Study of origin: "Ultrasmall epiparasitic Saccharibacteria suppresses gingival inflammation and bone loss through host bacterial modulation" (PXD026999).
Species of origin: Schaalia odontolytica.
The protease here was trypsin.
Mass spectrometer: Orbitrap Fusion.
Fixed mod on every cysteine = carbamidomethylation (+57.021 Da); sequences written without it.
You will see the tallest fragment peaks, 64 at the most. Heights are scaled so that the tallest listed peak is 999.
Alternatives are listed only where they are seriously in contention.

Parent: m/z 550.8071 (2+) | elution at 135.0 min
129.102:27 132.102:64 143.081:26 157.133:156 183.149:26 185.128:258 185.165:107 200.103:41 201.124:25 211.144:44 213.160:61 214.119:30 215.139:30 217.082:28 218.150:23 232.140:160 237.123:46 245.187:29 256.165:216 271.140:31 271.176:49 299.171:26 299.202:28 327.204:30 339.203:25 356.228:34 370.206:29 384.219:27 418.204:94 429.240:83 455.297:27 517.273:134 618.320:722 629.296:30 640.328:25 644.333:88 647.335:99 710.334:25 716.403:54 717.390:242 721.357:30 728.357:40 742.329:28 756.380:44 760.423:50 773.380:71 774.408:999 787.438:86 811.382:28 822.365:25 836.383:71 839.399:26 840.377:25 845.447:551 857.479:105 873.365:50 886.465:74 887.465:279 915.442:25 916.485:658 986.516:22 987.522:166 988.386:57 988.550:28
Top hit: LAAAGVTVADGR
How sure: 99%
Runners-up: none
PTMs: none
Molecular formula: C46H81N15O16
Cleavages seen: 9 of 11
Order taken from the database: A9-D10, G11-R12
Peak annotations:
143.081 int. AA
157.133 a2
185.128 b2
200.103 int. AAG
201.124 int. VT
214.119 int. AAA
232.140 y2
256.165 b3
271.140 int. AAAG
299.171 int. AAGV
327.204 b4
418.204 y4
517.273 y5
618.320 y6
717.390 y7
774.408 y8
845.447 y9
916.485 y10
987.522 y11